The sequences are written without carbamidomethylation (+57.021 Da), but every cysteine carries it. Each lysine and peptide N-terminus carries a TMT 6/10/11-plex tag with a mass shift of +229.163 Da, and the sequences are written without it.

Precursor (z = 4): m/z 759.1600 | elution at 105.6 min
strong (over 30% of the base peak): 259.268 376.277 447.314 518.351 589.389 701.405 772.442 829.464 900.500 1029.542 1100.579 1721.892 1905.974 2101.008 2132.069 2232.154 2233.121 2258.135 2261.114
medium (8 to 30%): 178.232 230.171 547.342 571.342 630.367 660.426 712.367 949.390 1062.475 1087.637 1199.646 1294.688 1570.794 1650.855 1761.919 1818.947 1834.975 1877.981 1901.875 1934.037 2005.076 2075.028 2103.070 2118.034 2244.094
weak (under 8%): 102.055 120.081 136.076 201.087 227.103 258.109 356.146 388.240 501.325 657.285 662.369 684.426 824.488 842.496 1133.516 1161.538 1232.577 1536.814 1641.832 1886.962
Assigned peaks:
2261.114 b21
829.464 b7
900.500 b8
447.314 y2
772.442 b6
518.351 y3
701.405 b5
1029.542 b9
589.389 y4
376.277 y1
2233.121 a21
1905.974 b18
1100.579 b10
1721.892 y15
2132.069 b20
1834.975 y16
660.426 y5
1650.855 y14
630.367 b4
230.171 tag ion
1877.981 a18
1818.947 b17
1761.919 b16
1199.646 b11
1934.037 y17
2244.094 b21-NH3
2005.076 y18
712.367 y12(2+)
258.109 int. GAE
1536.814 y13
227.103 int. PE
102.055 imm. E
201.087 int. EA
356.146 int. PEE
501.325 b3
388.240 b2
Candidate sequences:
* ASLEAAGAEAVLANLEGSPEEIAAAAK with a sodium ion in place of a proton (+21.982 Da); the site is not settled - high
Protein match: Uncharacterized sugar epimerase YhfK (yhfK, O07609)
Residues: 39-65
Taxon: Bacillus subtilis

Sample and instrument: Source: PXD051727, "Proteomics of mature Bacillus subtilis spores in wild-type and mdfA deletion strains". The sample analysed here came from Bacillus subtilis PY79. Conditions of this sample: strain: PY79; material: mature spores; extract: high pH reversed-phase peptide fraction; fraction: 3. Peptides were produced with trypsin as the protease. The mass spectrometer was Orbitrap Fusion.